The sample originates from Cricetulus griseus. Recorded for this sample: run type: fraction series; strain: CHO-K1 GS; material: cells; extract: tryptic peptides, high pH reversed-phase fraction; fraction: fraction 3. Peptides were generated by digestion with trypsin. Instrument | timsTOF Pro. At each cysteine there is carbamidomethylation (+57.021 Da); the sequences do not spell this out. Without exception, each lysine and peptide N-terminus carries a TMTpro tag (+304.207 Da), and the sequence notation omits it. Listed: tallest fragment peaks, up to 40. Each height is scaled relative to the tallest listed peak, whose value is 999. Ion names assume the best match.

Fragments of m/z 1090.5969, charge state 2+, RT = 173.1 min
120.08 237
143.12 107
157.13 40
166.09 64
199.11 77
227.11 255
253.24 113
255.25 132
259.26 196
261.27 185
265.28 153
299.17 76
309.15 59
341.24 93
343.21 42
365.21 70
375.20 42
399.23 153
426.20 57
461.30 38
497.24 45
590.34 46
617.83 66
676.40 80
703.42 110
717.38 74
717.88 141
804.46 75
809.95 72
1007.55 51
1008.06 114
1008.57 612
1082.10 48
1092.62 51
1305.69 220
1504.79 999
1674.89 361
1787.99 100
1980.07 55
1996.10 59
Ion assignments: 166.09 y1 +F, 676.40 y6, 461.30 b2 +GV, 590.34 b3 +E, 703.42 b4 +I, 1008.57 b7 +TGF, 1305.69 b10 +PEA, 1504.79 b12 +QA, 1674.89 b14 +LG, 1787.99 b15 +L, 375.20 y3-H2O, 1082.10 parent-NH3++, 426.20 int. PEAQ, 497.24 int. PEAQA, 120.08 F immonium
Best candidate: GVEITGFPEAQALGLQVF, confident, 99%
Mods: only the fixed ones
Calculated mass: 2179.1850 Da
Precursor error: -2.6 ppm
Explained intensity: 55%
Bonds covered: 9 of 17
Specificity: one end was not made by the enzyme